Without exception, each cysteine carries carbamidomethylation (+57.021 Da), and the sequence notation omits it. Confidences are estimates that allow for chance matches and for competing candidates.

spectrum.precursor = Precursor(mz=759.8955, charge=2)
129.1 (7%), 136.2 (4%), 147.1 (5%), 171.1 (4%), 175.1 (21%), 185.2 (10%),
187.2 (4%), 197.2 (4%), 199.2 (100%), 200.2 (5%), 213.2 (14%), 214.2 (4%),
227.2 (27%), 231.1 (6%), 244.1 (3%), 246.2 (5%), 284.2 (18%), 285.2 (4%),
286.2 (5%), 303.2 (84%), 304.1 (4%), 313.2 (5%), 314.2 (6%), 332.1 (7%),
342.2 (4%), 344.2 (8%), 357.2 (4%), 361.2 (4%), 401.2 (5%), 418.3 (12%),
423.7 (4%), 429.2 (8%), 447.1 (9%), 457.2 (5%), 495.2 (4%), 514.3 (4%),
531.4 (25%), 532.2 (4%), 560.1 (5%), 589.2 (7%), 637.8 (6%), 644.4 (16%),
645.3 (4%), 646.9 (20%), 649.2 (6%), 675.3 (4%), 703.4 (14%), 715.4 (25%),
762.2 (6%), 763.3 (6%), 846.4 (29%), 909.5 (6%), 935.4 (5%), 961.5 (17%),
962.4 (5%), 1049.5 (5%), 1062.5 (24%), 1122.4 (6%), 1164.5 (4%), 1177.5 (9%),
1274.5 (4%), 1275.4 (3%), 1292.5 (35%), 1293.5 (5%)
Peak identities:
m/z 175.1: y1
m/z 303.2: y2
m/z 418.3: y3
m/z 531.4: y4
m/z 644.4: y5
m/z 715.4: y6
m/z 846.4: y7
m/z 423.7: y7^2+
m/z 961.5: y8
m/z 1062.5: y9
m/z 1177.5: y10
m/z 1292.5: y11
m/z 646.9: y11^2+
m/z 703.4: y12^2+
m/z 227.2: b2
m/z 342.2: b3
m/z 457.2: b4
m/z 286.2: y2-17
m/z 401.2: y3-17
m/z 514.3: y4-17
m/z 1274.5: y11-18
m/z 199.2: a2
m/z 314.2: a3
m/z 429.2: a4
m/z 532.2: y4 isotope
m/z 962.4: y8 isotope
m/z 1275.4: y11-18 isotope
m/z 1293.5: y11 isotope
First choice: LLN[Deamidated]DTDMAIIDKR 0.99
Mods: deamidation on N3
Formula: C64H111N17O23S
Explained intensity: 71%
Bonds covered: 12 of 12
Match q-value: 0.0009
Precursor neutral mass: 1517.776 Da

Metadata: The sample originates from Salmonella phage SPN3US. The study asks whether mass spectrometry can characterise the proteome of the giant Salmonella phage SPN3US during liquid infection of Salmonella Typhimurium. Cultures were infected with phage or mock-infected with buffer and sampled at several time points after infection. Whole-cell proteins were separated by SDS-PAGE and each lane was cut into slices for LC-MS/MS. Sample conditions: material: cells; medium: M9CA medium with glucose. The peptides come from proteins digested with trypsin. Analysis was carried out on Orbitrap Fusion Lumos. Expect fragment mass errors of up to 0.5 m/z.